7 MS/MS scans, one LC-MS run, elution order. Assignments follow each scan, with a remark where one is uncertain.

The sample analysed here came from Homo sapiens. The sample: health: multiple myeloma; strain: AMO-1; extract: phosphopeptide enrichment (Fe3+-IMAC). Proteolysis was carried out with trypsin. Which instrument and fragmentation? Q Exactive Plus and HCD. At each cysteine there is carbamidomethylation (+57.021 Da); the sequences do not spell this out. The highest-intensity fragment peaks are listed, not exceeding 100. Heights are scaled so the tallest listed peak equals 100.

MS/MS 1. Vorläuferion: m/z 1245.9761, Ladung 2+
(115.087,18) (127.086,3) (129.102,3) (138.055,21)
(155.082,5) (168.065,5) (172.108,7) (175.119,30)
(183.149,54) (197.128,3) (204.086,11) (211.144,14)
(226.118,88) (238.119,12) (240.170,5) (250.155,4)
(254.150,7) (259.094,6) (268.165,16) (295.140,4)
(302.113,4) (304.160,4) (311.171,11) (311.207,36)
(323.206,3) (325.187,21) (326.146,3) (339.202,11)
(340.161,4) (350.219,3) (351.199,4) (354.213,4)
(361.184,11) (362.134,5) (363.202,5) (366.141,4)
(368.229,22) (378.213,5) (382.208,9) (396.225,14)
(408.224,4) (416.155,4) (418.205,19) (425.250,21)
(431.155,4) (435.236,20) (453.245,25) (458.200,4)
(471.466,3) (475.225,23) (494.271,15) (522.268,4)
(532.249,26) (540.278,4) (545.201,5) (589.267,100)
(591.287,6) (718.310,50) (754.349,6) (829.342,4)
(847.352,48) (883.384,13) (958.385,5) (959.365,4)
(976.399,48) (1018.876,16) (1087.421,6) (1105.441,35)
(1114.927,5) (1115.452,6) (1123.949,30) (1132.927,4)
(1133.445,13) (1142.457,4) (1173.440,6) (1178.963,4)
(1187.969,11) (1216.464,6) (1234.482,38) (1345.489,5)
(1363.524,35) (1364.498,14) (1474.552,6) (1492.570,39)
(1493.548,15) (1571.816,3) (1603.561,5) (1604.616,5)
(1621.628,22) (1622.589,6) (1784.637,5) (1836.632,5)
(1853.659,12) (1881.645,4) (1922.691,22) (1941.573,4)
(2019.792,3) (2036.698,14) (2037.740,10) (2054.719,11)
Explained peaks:
589.267,y7
226.118,b3
183.149,PL-CO internal
718.310,y8
847.352,y9
976.399,y10
1492.570,y14
1234.482,y12
311.207,a4
1105.441,y11
1363.524,y13
175.119,y1
532.249,y6
453.245,b6
475.225,y5
368.229,a5
325.187,GPLG internal
425.250,a6
435.236,b6-H2O
418.205,y4
268.165,GPL internal
396.225,b5
211.144,PL internal
339.202,b4
361.184,y3
259.094,EE internal
1216.464,y12-H2O
1087.421,y11-H2O
1474.552,y14-H2O
1173.440,y22-NH3++
958.385,y10-H2O
155.082,GP internal
378.213,b5-H2O
522.268,b7-H2O
458.200,y5-NH3
829.342,y9-H2O
959.365,y10-NH3
540.278,b7
304.160,y2
127.086,GP-CO internal
Best match: AGPLGGSS[+79.9663]YEEEEEEEEGGGGGER
Certainty: 0.95
Explained intensity: 66%
Protein's organism: Homo sapiens
Stretches of unproven order: A1-P3, S8-E10

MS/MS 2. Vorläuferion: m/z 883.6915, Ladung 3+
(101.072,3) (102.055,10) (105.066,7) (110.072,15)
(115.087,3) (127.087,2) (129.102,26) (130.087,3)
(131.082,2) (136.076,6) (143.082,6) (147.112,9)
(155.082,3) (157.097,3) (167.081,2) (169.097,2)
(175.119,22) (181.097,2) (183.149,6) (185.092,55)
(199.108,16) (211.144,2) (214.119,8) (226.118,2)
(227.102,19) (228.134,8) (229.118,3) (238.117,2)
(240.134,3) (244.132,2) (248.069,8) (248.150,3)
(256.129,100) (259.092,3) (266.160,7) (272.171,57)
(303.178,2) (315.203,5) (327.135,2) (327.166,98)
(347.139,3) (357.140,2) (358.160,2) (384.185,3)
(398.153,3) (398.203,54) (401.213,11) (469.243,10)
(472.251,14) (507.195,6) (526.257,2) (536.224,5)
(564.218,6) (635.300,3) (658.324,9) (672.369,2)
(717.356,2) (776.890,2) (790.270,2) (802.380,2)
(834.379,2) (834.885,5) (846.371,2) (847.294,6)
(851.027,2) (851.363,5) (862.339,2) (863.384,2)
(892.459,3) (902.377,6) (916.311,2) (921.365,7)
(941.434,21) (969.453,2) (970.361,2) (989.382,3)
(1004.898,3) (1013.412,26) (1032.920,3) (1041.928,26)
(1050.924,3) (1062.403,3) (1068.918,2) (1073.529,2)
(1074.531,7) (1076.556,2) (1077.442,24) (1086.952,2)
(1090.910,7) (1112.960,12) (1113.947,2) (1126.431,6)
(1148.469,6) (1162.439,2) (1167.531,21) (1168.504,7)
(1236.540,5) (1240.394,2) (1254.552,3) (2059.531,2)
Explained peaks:
175.119,y1
1167.531,y11
941.434,y9
472.251,y4
401.213,y3
102.055,E immonium
658.324,y6
214.119,b3
143.082,b2
902.377,b11
851.363,p-H3PO4+++ isotope
1236.540,y12-H3PO4
384.185,y3-NH3
115.087,a2
851.027,p-H3PO4+++
Best match: AAAAAAGPS[+79.9663]PGSGPGDS[+79.9663]PEGPEGEAPER
Certainty: 0.75
Alternatives: AAAAAAGPS[+79.9663]PGS[+79.9663]GPGDSPEGPEGEAPER - 0.15
Protein's organism: Homo sapiens

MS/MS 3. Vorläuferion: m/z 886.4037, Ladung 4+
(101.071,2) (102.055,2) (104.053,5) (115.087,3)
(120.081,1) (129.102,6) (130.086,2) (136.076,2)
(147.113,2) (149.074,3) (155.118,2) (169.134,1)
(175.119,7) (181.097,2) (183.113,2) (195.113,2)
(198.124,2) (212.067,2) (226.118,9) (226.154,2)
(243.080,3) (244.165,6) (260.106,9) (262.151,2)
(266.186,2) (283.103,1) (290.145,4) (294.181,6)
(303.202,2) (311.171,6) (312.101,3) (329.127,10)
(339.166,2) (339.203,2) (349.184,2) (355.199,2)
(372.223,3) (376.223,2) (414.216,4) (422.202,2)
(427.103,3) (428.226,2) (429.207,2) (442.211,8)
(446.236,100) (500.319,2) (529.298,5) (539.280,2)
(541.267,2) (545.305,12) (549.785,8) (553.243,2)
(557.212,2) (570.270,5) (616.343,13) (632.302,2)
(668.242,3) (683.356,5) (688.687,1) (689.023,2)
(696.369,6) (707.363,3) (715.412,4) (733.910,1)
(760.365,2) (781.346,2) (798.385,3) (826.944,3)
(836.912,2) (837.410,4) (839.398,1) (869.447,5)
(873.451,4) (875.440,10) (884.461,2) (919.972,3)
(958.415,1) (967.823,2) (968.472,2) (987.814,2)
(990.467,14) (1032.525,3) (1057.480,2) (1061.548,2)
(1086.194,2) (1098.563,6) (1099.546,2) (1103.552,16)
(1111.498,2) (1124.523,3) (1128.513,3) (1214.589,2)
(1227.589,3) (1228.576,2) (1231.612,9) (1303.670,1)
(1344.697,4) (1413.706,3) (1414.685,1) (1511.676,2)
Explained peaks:
549.785,y9++
1098.563,y9
696.369,y12++
129.102,y1-H2O
244.165,y2
873.451,y7
1032.525,y19++
147.113,y1
632.302,y5
226.154,y2-H2O
102.055,E immonium
101.071,Q immonium
355.199,y3-H2O
541.267,y9-NH3++
428.226,y7-H2O++
760.365,y6
130.086,y1-NH3
136.076,Y immonium
Best match: DSSTSY[+79.9663]TETKDPSSGQEVATPPVPQLQVCEPK
Certainty: 0.25
Alternatives: DSSTS[+79.9663]YTETKDPSSGQEVATPPVPQLQVCEPK - 0.15; DSS[+79.9663]TSYTETKDPSSGQEVATPPVPQLQVCEPK - 0.10; DS[+79.9663]STSYTETKDPSSGQEVATPPVPQLQVCEPK - 0.10

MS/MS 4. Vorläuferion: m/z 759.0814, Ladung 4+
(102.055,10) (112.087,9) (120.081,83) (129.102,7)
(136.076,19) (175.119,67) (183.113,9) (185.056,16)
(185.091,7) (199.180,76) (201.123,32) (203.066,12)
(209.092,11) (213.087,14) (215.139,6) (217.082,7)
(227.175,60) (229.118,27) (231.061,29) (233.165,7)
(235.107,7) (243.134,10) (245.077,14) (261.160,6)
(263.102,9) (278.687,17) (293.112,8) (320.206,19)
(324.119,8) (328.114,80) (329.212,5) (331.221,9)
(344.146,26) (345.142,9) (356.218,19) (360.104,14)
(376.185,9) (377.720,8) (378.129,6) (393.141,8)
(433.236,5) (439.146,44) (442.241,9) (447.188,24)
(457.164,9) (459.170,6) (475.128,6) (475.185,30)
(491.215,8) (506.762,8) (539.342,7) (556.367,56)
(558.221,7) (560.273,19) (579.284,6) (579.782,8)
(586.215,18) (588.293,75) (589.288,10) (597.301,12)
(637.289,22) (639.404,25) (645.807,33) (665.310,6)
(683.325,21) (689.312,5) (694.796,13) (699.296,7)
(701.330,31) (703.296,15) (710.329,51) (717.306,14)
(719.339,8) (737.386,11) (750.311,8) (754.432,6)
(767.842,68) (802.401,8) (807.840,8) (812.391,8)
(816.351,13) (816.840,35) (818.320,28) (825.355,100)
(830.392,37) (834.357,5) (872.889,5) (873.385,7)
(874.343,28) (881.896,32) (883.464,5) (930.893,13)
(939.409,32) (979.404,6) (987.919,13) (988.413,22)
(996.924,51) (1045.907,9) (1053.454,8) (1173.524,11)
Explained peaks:
825.355,y13-H3PO4++
120.081,F immonium
328.114,PDD internal
199.180,a2
588.293,y9-H3PO4++
767.842,y12-H3PO4++
175.119,y1
227.175,b2
556.367,y4
996.924,y16-H3PO4++
710.329,y11-H3PO4++
830.392,b7
816.840,y12++
645.807,y10-H3PO4++
881.896,y14-H3PO4++
201.123,LD-CO internal
939.409,y15-H3PO4++
475.185,PDDF internal
231.061,DD internal
874.343,y13++
229.118,LD internal
344.146,LDD internal
639.404,y5-H3PO4
637.289,y9++
683.325,b6
136.076,Y immonium
320.206,y5-H3PO4++
356.218,b3
278.687,y4++
703.296,PDDFLD internal
360.104,DDE internal
213.087,PD internal
245.077,DE internal
694.796,y10++
930.893,y14++
203.066,DD-CO internal
737.386,y5
1173.524,b10
243.134,LE internal
102.055,E immonium
442.241,y7-H3PO4++
263.102,DF internal
331.221,y2
1045.907,y16++
376.185,DFL internal
112.087,R-NH3 immonium
750.311,y11-H2O++
802.401,a7
377.720,y6-H3PO4++
812.391,b7-H2O
506.762,y8-H3PO4++
491.215,DDFL internal
293.112,YE internal
233.165,FL-CO internal
235.107,DF-CO internal
185.091,PD-CO internal
539.342,y4-NH3
217.082,DE-CO internal
261.160,FL internal
754.432,y6-H3PO4
665.310,b6-H2O
475.128,DDED internal
979.404,y15-H2O++
459.170,DDLD internal
378.129,DDF internal
215.139,LE-CO internal
883.464,y7-H3PO4
Best match: ILEPDDFLDDLDDEDYEEDT[+79.9663]PKRR
Certainty: 0.99
Explained intensity: 80%
Protein's organism: Homo sapiens
Stretches of unproven order: P4-D6, D13-E14, Y16-D19, P21-K22

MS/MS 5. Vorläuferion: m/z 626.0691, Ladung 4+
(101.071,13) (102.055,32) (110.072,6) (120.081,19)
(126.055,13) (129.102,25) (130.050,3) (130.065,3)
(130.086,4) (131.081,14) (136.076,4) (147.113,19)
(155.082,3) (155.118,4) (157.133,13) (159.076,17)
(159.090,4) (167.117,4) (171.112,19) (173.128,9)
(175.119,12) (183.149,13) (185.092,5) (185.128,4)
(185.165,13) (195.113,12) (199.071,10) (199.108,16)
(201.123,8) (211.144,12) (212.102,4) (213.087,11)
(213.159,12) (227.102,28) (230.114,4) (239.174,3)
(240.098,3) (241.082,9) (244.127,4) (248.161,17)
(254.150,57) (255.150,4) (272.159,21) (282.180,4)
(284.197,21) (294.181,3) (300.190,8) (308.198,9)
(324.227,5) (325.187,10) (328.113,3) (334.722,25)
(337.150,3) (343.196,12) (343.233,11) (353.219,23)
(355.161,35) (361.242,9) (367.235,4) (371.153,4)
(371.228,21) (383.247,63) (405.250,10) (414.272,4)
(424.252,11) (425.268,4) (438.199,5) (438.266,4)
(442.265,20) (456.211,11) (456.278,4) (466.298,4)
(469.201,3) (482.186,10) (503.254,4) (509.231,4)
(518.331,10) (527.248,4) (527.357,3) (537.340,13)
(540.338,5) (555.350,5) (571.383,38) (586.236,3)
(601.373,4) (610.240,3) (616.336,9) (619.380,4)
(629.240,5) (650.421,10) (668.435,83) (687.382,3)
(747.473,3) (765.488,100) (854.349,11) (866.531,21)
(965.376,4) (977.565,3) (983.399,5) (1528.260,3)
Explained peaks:
765.488,y7
668.435,y6
383.247,y7++
254.150,b3-H2O
571.383,y5
355.161,PEQ internal
102.055,E immonium
227.102,PE internal
334.722,y6++
129.102,y1-H2O
353.219,b4-H2O
371.228,b4
284.197,LVA internal
272.159,b3
866.531,y8
442.265,b5
147.113,y1
171.112,VA internal
248.161,y2
159.076,b2
199.108,TP internal
131.081,a2
157.133,AL-CO internal
183.149,LP-CO internal
537.340,b6-H2O
101.071,Q immonium
185.165,LV-CO internal
195.113,PP internal
213.159,LV internal
211.144,LP internal
424.252,b5-H2O
343.233,y3-H2O
405.250,PPPL internal
518.331,PPPLL internal
650.421,y6-H2O
308.198,PPL internal
361.242,y3
173.128,SL-CO internal
300.190,SLV internal
201.123,SL internal
324.227,PLL internal
555.350,b6
282.180,ALP internal
130.086,y1-NH3
167.117,PP-CO internal
414.272,a5
619.380,PPPLLT internal
185.128,AL internal
977.565,y9-H2O
337.150,PEQ-H2O internal
527.357,a6
747.473,y7-H2O
Best match: ASLVALPEQT[+79.9663]ASEEETPPPLLTK
Certainty: 0.50
Alternatives: ASLVALPEQTAS[+79.9663]EEETPPPLLTK - 0.45
Protein's organism: Homo sapiens

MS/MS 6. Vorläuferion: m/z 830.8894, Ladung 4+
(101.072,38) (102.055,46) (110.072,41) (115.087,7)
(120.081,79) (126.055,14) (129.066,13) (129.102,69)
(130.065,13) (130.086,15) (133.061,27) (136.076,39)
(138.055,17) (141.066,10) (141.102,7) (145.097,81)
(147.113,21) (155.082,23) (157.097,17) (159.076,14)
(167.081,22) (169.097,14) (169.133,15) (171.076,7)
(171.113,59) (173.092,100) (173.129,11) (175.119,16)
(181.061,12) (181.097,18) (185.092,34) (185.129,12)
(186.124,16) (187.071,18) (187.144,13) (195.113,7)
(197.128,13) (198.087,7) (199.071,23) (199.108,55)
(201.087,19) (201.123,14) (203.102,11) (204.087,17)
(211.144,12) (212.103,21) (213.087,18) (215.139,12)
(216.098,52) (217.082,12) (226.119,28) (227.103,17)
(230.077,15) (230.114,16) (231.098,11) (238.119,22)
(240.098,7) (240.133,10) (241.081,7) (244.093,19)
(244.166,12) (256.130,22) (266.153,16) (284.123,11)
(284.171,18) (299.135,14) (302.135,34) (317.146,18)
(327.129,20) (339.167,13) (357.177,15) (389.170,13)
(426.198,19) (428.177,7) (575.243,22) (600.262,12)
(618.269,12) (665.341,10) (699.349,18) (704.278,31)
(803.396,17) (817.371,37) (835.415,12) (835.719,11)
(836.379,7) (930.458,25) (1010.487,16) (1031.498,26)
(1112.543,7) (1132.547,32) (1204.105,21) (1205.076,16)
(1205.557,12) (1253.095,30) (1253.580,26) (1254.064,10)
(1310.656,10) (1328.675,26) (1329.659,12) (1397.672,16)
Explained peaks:
173.092,b2
145.097,a2
120.081,F immonium
129.102,y1-H2O
102.055,E immonium
110.072,H immonium
101.072,Q immonium
817.371,y6
302.135,b3
1132.547,y9
704.278,y5
1253.095,y22++
1031.498,y8
1328.675,y11
930.458,y7
155.082,b2-H2O
575.243,y4
256.130,PSA internal
238.119,PSA-H2O internal
1204.105,y22-H3PO4++
147.113,y1
699.349,y12-H3PO4++
284.171,y2
317.146,SQT internal
803.396,y13-H2O++
1397.672,y12-H3PO4
357.177,TPSA internal
130.086,y1-NH3
299.135,SQT-H2O internal
389.170,b4
618.269,b6
835.415,y15-H3PO4++
600.262,b6-H2O
835.719,y22+++
284.123,b3-H2O
1310.656,y11-H2O
Best match: TAESQTPTPSATSFFSGKS[+79.9663]PVTTLLECMHK
Certainty: 0.98
Explained intensity: 49%
Protein's organism: Homo sapiens
Stretches of unproven order: T1-A2, Q5-T6, P7-T8, P9-S19, P20-V21, C27-M28

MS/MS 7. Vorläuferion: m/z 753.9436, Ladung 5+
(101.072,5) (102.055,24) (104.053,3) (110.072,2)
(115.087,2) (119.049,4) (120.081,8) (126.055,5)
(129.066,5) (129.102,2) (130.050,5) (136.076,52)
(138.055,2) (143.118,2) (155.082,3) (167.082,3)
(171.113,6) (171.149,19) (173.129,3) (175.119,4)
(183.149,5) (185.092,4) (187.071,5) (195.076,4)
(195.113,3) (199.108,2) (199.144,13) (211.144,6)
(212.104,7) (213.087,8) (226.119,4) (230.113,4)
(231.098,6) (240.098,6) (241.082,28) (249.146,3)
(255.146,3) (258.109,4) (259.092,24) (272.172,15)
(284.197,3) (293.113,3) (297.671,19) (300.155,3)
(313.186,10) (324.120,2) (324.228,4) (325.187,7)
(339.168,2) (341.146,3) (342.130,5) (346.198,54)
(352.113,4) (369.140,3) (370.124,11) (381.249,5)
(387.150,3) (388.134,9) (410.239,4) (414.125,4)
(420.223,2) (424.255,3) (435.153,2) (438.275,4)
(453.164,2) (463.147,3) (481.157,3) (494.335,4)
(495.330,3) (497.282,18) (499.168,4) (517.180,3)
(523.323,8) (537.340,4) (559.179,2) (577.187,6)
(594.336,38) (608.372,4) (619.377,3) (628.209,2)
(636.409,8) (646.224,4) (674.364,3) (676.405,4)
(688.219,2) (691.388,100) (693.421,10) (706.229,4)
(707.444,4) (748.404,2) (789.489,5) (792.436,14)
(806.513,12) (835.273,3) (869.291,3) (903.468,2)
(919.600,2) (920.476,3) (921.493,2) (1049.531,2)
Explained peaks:
691.388,y6
346.198,y6++
136.076,Y immonium
594.336,y5
241.082,EE-H2O internal
102.055,E immonium
259.092,EE internal
297.671,y5++
171.149,a2
497.282,y4
272.172,y2
792.436,y7
199.144,b2
806.513,b8
370.124,EEE-H2O internal
313.186,b3
388.134,EEE internal
523.323,b5
636.409,b6
325.187,NPL internal
212.104,NP internal
231.098,EE-CO internal
211.144,PL internal
240.098,EQ-H2O internal
171.113,IG internal
187.071,GE internal
183.149,PL-CO internal
101.072,Q immonium
381.249,PLIG internal
789.489,b8-NH3
226.119,PQ internal
324.228,PLI internal
258.109,EQ internal
175.119,y1
410.239,b4
230.113,QT internal
494.335,PLIGL internal
676.405,b7-NH3
495.330,a5
369.140,EEQ-H2O internal
255.146,y2-NH3
293.113,EY internal
284.197,LIG internal
517.180,EEEE internal
387.150,EEQ internal
674.364,y6-NH3
300.155,LGE internal
424.255,VNPL internal
249.146,y4++
195.113,PP internal
619.377,b6-NH3
1049.531,y9
420.223,PPPQ internal
919.600,b9
903.468,y8-NH3
199.108,TP internal
143.118,IG-CO internal
Best match: VVNPLIGLLGEYGGDS[+79.9663]DYEEEEEEEQTPPPQPR
Certainty: 0.40
Alternatives: VVNPLIGLLGEY[+79.9663]GGDSDYEEEEEEEQTPPPQPR - 0.25; VVNPLIGLLGEYGGDSDY[+79.9663]EEEEEEEQTPPPQPR - 0.20
Protein's organism: Homo sapiens